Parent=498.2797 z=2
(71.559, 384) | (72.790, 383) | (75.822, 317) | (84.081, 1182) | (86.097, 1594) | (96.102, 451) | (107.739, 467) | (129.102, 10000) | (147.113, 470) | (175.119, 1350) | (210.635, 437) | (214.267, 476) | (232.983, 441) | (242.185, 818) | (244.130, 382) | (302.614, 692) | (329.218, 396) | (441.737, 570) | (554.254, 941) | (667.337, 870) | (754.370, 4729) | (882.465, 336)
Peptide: IKSIYTDR
Estimated confidence: 99%
Formula: C44H74N12O14; Theoretical neutral mass: 994.5447 Da; Share of listed intensity explained: 46%; Source protein: Alpha-mannosidase (ASPBRDRAFT_115517, A0A1L9UVH3); Measured neutral mass: 994.545 Da; Order taken from the database: Y5-D7
Peak labels:
* 84.08 = Imm-K-NH3
* 86.10 = Imm-L/I
* 175.12 = y1
* 242.19 = b2
* 329.22 = b3
* 441.74 = y7^2
* 554.25 = y4
* 667.34 = y5
* 754.37 = y6
* 882.47 = y7

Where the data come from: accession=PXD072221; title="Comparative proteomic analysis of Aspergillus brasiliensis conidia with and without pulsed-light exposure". The sample was sourced from Aspergillus brasiliensis CBS 101740. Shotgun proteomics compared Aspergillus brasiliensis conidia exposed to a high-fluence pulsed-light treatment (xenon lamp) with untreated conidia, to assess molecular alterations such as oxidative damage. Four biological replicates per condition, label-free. The sample: strain: CBS 101740; material: conidia; treatment: untreated control; dose: 0 J/cm2. The digesting enzyme was trypsin. MS/MS acquired on Q Exactive HF.